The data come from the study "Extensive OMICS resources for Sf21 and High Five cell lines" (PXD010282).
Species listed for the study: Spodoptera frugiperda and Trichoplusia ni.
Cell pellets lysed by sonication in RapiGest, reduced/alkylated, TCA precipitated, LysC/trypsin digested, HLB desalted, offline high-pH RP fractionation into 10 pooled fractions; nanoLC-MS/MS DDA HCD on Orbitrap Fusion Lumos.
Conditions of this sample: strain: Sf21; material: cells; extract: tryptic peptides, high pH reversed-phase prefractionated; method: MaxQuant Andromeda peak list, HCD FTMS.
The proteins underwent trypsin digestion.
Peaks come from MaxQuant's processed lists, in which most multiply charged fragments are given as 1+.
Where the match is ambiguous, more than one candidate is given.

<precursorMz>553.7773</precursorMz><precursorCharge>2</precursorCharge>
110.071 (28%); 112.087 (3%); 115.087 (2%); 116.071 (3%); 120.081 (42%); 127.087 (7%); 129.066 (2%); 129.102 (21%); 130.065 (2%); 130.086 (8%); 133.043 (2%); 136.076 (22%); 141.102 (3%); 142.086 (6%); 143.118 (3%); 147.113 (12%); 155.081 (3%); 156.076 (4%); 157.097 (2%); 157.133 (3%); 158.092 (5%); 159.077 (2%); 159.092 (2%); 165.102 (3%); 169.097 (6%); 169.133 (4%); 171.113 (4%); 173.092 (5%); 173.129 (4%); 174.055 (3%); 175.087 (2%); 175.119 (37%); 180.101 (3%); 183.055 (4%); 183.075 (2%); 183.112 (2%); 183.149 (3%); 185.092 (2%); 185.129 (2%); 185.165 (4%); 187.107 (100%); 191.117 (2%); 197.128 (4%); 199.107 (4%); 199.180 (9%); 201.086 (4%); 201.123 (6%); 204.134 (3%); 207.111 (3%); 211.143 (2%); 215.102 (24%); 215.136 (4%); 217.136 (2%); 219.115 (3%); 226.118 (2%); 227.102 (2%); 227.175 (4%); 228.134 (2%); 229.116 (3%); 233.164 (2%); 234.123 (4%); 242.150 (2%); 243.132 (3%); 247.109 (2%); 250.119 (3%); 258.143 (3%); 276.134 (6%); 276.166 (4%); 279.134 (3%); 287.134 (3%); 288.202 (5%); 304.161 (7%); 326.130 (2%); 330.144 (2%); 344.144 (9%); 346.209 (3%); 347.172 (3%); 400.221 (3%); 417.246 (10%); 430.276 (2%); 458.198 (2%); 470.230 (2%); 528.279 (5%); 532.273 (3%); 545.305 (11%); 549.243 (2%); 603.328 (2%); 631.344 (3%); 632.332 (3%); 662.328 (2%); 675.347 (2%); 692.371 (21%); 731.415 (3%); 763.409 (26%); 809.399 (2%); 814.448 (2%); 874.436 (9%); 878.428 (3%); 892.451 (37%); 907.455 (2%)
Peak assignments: y1 = 175.119, y2 = 304.161, y3 = 417.246, y4 = 545.305, y5 = 692.371, y6 = 763.409, y7 = 892.451, b2 = 215.102, b3 = 344.144, y1-NH3 = 158.092, y2-NH3 = 287.134, y3-NH3 = 400.221, y4-NH3 = 528.279, y5-NH3 = 675.347, y7-H2O = 874.436, a2 = 187.107, internal EA-CO = 173.092, internal EA-H2O = 183.075, internal AF-CO = 191.117, internal EA = 201.086, internal VE-CO = 201.123, internal AF = 219.115, internal VE = 229.116, internal QL = 242.150, internal LE = 243.132, internal FQ = 276.134, internal AFQ = 347.172, imm(R-NH3) = 112.087, imm(F) = 120.081
Proposed peptides:
1. DVEAFQLER - confident, 99%
Theoretical neutral mass: 1105.5404 Da
Explained intensity: 57%
Backbone bonds with an ion: 7 of 8
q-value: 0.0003
Neutral mass: 1105.540 Da
Order not shown by the fragments: D1-V2